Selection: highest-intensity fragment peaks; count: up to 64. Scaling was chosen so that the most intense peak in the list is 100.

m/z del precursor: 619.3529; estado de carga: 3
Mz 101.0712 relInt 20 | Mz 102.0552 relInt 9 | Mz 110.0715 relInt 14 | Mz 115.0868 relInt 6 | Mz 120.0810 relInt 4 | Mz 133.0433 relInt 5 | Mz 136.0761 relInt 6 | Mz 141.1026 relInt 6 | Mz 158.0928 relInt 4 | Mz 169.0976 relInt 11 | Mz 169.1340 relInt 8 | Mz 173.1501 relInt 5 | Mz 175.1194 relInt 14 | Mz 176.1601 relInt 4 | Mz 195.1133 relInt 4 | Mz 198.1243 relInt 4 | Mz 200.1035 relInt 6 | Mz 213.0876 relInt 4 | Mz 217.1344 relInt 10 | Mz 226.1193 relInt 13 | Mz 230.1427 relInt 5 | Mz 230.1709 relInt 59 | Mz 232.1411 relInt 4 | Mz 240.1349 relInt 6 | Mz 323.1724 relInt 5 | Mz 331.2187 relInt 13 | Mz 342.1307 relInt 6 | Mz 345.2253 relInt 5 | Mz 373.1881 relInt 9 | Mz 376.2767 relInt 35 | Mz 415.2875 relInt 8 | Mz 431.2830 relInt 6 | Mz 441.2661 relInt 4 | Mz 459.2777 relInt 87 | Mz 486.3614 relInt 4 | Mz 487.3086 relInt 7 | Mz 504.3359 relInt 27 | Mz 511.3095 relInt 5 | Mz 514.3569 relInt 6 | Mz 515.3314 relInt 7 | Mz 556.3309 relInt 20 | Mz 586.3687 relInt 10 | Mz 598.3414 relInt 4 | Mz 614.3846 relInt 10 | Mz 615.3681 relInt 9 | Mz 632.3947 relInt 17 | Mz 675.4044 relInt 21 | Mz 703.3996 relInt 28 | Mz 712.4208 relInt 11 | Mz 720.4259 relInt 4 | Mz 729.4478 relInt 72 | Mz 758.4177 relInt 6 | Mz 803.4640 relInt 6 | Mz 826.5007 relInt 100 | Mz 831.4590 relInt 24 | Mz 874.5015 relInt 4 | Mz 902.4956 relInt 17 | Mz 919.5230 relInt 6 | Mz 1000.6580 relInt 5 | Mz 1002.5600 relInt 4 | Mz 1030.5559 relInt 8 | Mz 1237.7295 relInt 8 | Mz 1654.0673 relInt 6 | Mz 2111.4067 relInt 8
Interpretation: [+229.1629]-TQPFQAQPPQQK[+229.1629] - 0.99
Formula: C78[13C]8H136N20[15N]2O23
Mass error: +0.6 ppm
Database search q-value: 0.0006
Species: Homo sapiens
Measured neutral mass: 1855.037 Da
Residues whose order the peaks leave open: none
Assigned peaks:
Mz 101.0712 relInt 20 label Imm-Q | Mz 102.0552 relInt 9 label ? | Mz 110.0715 relInt 14 label ? | Mz 115.0868 relInt 6 label ? | Mz 120.0810 relInt 4 label Imm-F | Mz 133.0433 relInt 5 label ? | Mz 136.0761 relInt 6 label ? | Mz 141.1026 relInt 6 label ? | Mz 158.0928 relInt 4 label ? | Mz 169.0976 relInt 11 label ? | Mz 169.1340 relInt 8 label ? | Mz 173.1501 relInt 5 label ? | Mz 175.1194 relInt 14 label ? | Mz 176.1601 relInt 4 label ? | Mz 195.1133 relInt 4 label int PP | Mz 198.1243 relInt 4 label int QP-CO | Mz 200.1035 relInt 6 label int QA | Mz 213.0876 relInt 4 label ? | Mz 217.1344 relInt 10 label ? | Mz 226.1193 relInt 13 label int QP | Mz 230.1427 relInt 5 label ? | Mz 230.1709 relInt 59 label intact tag | Mz 232.1411 relInt 4 label ? | Mz 240.1349 relInt 6 label ? | Mz 323.1724 relInt 5 label int QPP | Mz 331.2187 relInt 13 label b1 | Mz 342.1307 relInt 6 label ? | Mz 345.2253 relInt 5 label ? | Mz 373.1881 relInt 9 label int QPF | Mz 376.2767 relInt 35 label y1 | Mz 415.2875 relInt 8 label ? | Mz 431.2830 relInt 6 label a2 | Mz 441.2661 relInt 4 label b2-H2O | Mz 459.2777 relInt 87 label b2 | Mz 486.3614 relInt 4 label ? | Mz 487.3086 relInt 7 label y2-NH3 | Mz 504.3359 relInt 27 label y2 | Mz 511.3095 relInt 5 label ? | Mz 514.3569 relInt 6 label ? | Mz 515.3314 relInt 7 label ? | Mz 556.3309 relInt 20 label b3 | Mz 586.3687 relInt 10 label ? | Mz 598.3414 relInt 4 label ? | Mz 614.3846 relInt 10 label y3-H2O | Mz 615.3681 relInt 9 label y3-NH3 | Mz 632.3947 relInt 17 label y3 | Mz 675.4044 relInt 21 label a4 | Mz 703.3996 relInt 28 label b4 | Mz 712.4208 relInt 11 label y4-NH3 | Mz 720.4259 relInt 4 label ? | Mz 729.4478 relInt 72 label y4 | Mz 758.4177 relInt 6 label ? | Mz 803.4640 relInt 6 label a5 | Mz 826.5007 relInt 100 label y5 | Mz 831.4590 relInt 24 label b5 | Mz 874.5015 relInt 4 label a6 | Mz 902.4956 relInt 17 label b6 | Mz 919.5230 relInt 6 label ? | Mz 1000.6580 relInt 5 label ? | Mz 1002.5600 relInt 4 label a7 | Mz 1030.5559 relInt 8 label b7 | Mz 1237.7295 relInt 8 label ? | Mz 1654.0673 relInt 6 label ? | Mz 2111.4067 relInt 8 label ?

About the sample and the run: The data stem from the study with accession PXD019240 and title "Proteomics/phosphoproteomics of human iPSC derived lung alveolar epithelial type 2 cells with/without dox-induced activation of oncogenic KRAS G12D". The sample comes from Homo sapiens. Enzymatic digestion was performed using trypsin. Spectra from Q Exactive HF-X. These are deconvoluted peaks, so an ion of higher charge, the precursor included, can appear at its 1+ m/z.